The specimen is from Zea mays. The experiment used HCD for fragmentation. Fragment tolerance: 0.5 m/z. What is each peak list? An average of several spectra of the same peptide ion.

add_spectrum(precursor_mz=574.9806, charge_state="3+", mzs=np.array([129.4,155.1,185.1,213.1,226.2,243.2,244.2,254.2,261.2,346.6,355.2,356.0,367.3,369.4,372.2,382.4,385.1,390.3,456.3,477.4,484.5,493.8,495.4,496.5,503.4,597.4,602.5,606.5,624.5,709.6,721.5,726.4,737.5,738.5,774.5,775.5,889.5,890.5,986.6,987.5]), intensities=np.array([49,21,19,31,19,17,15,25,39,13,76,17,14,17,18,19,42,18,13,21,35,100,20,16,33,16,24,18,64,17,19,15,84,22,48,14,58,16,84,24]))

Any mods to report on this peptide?
No, nothing to report.

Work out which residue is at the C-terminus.
K = lysine.

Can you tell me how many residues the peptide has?
16 residues in total.

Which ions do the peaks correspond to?
y2 = 261.2, y3 = 390.3, y4 = 503.4, y5 = 602.5, y7 = 774.5, y8 = 889.5, y9 = 986.6, y9^2+ = 493.8, b2 = 155.1, b3 = 254.2, b4 = 382.4, b5 = 495.4, b6 = 624.5, b7 = 737.5, b7^2+ = 369.4, y2-18 = 243.2, y3-18 = 372.2, y13-18^2+ = 726.4, b5-18 = 477.4, a3 = 226.2, b7 13C = 738.5, y7 13C = 775.5, y8 13C = 890.5, y9 13C = 987.5

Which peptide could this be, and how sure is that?
PGVKLEIPDGDVLENK - secure, 99%